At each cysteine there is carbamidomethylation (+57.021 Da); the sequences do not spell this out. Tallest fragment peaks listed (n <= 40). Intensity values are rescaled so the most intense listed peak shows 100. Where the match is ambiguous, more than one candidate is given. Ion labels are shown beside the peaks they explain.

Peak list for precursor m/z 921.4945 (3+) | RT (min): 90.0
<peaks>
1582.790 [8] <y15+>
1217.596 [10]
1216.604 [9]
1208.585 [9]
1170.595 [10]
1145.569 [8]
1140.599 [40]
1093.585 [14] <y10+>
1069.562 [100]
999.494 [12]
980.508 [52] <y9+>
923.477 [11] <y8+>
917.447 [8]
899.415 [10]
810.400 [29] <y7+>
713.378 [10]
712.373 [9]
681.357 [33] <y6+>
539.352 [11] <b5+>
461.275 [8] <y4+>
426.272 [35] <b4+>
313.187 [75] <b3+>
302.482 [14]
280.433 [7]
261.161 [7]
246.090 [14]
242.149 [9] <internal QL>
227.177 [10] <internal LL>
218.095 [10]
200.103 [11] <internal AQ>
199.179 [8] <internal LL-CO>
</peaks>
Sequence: IAQLLVDGEKITDGTDLGIEGYNSLK (confidence 0.90)
Elemental formula: C121H200N30O43
Precursor mass error: +8.4 ppm
Bonds covered: 10 of 25

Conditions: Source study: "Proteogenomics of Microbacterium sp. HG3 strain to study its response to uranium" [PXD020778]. The sample was prepared from Microbacterium sp. Enzymatic digestion was performed using trypsin. The instrument was Q Exactive HF.